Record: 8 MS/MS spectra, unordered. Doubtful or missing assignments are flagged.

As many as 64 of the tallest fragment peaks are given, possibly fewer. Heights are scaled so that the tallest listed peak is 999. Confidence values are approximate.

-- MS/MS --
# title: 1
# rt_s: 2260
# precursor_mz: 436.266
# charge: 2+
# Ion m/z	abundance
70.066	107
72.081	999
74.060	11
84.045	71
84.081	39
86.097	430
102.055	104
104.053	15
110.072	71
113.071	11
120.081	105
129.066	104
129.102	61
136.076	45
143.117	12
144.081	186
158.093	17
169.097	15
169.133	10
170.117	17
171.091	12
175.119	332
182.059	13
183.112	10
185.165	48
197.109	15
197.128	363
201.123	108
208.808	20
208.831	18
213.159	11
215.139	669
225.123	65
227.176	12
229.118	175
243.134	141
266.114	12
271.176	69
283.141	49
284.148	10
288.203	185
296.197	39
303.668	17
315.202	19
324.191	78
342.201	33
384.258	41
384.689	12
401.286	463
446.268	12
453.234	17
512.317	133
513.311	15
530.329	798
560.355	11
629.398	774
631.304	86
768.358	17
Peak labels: y1 +R 175.12, y2 +L 288.20, y3 +L 401.29, y4 +E 530.33, y5 +V 629.40, y5^2 315.20, b2 +EI 243.13, b3 +V 342.20, y1-NH3 158.09, y2-NH3 271.18, y3-NH3 384.26, y4-H2O 512.32, b2-H2O 225.12, b3-H2O 324.19, b4-H2O 453.23, a1 102.06, a2 215.14, IV-CO internal 185.17, VE-CO internal 201.12, IV internal 213.16, LL internal 227.18, VE internal 229.12, immonium V 72.08, immonium E-H2O 84.05, immonium L/I 86.10
Leading candidate: EIVELLR
Assignment confidence: fairly confident
Other candidates: none
Modified residues: none
Protein: 2-amino-3-ketobutyrate coenzyme A ligase (kbl, A0AB73G4D3)
Location: 259-265
Order not fixed by the main ion series: E1-I2

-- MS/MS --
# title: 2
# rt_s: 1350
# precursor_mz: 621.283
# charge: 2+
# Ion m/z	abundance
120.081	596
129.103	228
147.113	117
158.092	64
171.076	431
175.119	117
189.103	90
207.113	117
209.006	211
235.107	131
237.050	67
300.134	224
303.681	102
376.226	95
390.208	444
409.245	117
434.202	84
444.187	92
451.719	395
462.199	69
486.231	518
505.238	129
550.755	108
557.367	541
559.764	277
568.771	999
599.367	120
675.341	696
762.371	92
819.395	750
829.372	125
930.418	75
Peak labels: -
Leading candidate: no reliable match

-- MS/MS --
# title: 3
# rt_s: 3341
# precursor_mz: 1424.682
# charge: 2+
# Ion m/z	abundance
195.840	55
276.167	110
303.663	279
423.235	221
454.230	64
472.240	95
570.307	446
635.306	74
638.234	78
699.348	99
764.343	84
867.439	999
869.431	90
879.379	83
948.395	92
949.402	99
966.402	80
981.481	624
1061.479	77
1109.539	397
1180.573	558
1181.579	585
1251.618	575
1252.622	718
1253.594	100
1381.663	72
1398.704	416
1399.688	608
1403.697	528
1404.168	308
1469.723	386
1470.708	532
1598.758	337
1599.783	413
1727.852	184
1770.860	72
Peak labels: -
Leading candidate: unknown

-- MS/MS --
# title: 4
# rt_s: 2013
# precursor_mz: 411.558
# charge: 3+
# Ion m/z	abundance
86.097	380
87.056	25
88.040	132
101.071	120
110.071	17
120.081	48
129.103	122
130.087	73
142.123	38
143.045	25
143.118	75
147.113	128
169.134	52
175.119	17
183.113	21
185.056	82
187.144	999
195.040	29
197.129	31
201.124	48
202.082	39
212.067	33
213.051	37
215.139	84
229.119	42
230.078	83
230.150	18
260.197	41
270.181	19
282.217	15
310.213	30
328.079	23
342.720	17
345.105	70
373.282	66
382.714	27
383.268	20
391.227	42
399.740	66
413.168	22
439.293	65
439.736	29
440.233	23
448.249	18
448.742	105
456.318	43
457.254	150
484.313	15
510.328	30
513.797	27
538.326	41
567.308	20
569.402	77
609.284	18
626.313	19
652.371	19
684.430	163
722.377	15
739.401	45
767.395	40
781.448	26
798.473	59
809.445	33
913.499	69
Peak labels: -
Leading candidate: unidentified

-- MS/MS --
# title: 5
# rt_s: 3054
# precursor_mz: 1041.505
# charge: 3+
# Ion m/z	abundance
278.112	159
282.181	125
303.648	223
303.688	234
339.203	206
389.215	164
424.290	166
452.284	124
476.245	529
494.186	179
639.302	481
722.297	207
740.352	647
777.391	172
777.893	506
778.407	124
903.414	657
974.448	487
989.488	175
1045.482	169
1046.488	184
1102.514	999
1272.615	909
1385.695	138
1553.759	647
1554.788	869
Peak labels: -
Leading candidate: no peptide assigned

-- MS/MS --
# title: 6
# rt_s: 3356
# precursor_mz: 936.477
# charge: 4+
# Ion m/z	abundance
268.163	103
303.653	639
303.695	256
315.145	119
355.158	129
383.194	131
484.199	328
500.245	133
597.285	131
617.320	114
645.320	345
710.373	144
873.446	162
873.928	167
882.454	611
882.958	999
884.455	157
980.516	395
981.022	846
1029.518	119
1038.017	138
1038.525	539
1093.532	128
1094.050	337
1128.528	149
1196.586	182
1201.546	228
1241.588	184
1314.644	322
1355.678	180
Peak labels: -
Leading candidate: not identified

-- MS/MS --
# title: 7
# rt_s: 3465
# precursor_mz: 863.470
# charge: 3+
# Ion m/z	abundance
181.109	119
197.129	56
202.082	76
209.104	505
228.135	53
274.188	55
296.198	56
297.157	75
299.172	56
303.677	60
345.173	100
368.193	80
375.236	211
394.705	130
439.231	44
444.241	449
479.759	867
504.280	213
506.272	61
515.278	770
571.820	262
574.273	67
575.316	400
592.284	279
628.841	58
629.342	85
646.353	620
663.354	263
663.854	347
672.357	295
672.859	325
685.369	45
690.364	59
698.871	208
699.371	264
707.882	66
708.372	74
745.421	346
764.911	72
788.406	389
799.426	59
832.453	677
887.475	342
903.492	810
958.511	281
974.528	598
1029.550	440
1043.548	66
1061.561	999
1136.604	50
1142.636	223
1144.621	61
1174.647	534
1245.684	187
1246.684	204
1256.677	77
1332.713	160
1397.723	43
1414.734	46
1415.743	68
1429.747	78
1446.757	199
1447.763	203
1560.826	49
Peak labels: -
Leading candidate: unknown

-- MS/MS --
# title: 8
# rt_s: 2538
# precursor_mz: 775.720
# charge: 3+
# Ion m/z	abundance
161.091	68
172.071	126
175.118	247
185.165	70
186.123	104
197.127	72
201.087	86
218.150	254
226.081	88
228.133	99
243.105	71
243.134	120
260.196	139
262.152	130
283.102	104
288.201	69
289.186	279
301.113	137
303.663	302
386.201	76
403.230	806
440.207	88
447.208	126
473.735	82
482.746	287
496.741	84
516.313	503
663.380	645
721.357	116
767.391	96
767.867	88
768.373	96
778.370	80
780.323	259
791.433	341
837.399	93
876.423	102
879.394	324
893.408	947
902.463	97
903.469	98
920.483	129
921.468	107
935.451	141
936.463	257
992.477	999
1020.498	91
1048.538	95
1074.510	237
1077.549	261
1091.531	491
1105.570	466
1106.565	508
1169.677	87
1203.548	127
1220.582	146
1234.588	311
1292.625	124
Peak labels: -
Leading candidate: unknown

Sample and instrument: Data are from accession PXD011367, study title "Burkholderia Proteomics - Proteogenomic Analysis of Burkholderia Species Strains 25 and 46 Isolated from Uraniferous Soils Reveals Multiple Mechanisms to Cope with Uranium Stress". The sample was obtained from Burkholderia sp. H5.7(2011). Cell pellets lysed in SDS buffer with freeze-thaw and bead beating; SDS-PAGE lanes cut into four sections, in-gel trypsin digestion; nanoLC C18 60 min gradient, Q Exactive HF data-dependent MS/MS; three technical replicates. Experimental condition: strain: SRS-46; genome: SAMN08567954; material: cells; treatment: uranyl nitrate; dose: 1000 µM uranium; time: 1 day; medium: 4 M medium with 0.04% yeast extract. Digestion was done with trypsin.